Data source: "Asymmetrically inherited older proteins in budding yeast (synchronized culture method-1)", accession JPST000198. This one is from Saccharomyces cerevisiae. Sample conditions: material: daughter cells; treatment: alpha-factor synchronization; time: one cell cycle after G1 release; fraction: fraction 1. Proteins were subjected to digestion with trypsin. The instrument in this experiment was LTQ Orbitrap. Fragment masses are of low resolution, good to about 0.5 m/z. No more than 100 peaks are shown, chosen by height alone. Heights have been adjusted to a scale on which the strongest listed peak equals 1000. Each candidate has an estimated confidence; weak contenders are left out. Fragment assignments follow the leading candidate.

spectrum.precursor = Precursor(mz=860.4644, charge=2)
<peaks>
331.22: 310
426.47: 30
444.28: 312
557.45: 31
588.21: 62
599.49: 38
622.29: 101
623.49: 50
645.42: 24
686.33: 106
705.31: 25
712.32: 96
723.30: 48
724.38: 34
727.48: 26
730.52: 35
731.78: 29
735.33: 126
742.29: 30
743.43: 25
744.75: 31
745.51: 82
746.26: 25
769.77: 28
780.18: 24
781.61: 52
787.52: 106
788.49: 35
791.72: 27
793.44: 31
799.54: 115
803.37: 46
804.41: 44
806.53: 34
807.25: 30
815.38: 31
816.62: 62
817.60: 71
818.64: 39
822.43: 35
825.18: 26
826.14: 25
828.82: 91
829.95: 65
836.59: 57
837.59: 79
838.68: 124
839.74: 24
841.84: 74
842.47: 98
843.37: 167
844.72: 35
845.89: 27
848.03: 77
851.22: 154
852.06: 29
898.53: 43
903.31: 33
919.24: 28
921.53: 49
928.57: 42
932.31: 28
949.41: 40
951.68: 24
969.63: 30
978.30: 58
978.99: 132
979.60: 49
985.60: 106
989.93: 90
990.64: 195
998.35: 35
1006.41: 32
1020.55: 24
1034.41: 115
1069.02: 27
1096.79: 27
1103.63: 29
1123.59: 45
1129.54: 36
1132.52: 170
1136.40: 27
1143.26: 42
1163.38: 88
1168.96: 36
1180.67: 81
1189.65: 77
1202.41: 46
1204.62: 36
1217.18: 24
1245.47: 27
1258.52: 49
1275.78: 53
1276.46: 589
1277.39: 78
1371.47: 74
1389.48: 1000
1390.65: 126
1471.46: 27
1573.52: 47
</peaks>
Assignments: 331.22 (y3) | 444.28 (y4) | 557.45 (y5) | 588.21 (b5) | 686.33 (y6) | 735.33 (b6) | 745.51 (y13^2) | 799.54 (y7) | 822.43 (b7) | 851.22 (precursor-H2O^2) | 898.53 (y8) | 903.31 (b8-H2O) | 921.53 (b8) | 985.60 (y9) | 1034.41 (b9) | 1132.52 (y10) | 1163.38 (b10) | 1258.52 (b11-H2O) | 1276.46 (b11) | 1277.39 (b11+i) | 1389.48 (b12) | 1390.65 (b12+i)
Putative peptide: DDPFLFSVLEIIPSK, 99%
Modified residues: none
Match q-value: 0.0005
Measured neutral mass: 1718.914 Da